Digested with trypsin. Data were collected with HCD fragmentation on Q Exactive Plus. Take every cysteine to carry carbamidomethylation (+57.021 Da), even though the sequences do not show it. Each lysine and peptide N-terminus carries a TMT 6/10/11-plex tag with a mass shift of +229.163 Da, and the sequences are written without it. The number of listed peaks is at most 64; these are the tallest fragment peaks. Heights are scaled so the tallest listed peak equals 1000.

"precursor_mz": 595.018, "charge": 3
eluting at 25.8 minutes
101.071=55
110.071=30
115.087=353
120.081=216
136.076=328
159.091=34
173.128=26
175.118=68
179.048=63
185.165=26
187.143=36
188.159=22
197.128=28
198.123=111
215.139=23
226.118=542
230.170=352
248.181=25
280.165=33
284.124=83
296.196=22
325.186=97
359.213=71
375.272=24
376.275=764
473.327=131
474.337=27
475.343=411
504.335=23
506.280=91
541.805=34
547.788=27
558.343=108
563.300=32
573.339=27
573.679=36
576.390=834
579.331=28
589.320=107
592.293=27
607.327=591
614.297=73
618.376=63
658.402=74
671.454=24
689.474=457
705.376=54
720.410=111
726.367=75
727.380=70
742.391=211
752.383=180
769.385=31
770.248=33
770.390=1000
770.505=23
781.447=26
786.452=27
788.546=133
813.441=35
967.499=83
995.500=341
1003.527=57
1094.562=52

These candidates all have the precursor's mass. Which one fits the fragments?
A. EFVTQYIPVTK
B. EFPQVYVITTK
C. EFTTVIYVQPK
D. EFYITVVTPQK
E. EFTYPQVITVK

Answer: E (EFTYPQVITVK).

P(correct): 99%
Peak identities: 101.07 is imm Q, 120.08 is imm F, 136.08 is imm Y, 187.14 is internal IT-CO, 197.13 is internal IT-H2O, 198.12 is internal PQ-CO, 215.14 is internal IT, 226.12 is internal PQ, 230.17 is whole tag, 325.19 is internal PQV, 359.21 is b_1, 376.28 is y_1, 475.34 is y_2, 506.28 is b_2, 576.39 is y_3, 579.33 is a_3, 589.32 is b_3-H2O, 607.33 is b_3, 689.47 is y_4, 742.39 is a_4, 752.38 is b_4-H2O, 770.39 is b_4, 788.55 is y_5, 967.50 is a_6, 995.50 is b_6, 1094.56 is b_7